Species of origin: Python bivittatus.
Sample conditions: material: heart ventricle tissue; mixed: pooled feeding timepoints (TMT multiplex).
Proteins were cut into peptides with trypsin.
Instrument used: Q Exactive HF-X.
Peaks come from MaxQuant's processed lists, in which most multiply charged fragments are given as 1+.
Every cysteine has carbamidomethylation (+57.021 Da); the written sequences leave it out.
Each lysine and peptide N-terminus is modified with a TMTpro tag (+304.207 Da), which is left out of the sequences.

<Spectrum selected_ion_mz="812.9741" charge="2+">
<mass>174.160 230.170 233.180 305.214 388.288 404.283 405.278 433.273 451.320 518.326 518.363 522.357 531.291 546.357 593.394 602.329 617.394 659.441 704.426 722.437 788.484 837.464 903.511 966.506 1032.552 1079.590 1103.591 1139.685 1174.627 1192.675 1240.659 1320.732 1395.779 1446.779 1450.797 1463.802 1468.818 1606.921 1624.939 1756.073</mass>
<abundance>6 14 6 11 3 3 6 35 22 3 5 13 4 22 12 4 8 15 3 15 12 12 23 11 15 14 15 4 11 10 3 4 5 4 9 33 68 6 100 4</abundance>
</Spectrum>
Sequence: QILEDEAAK (confidence 99%)
PTMs: only the fixed ones
Monoisotopic mass: 1623.9329 Da
Precursor mass error: +0.5 ppm
Cleavages seen: 8 of 8
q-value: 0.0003
Source protein: Plectin isoform X1 (LOC103048428, A0A9F3QTW4)
Residues: 1787-1795
Fragment assignments: 305.214 [whole tag], 405.278 [a1], 433.273 [b1], 451.320 [y1], 518.363 [a2], 522.357 [y2], 531.291 [y7-H2O(2+)], 546.357 [b2], 593.394 [y3], 659.441 [b3], 704.426 [y4-H2O], 722.437 [y4], 788.484 [b4], 837.464 [y5], 903.511 [b5], 966.506 [y6], 1032.552 [b6], 1079.590 [y7], 1103.591 [b7], 1174.627 [b8], 1192.675 [y8], 1624.939 [precursor]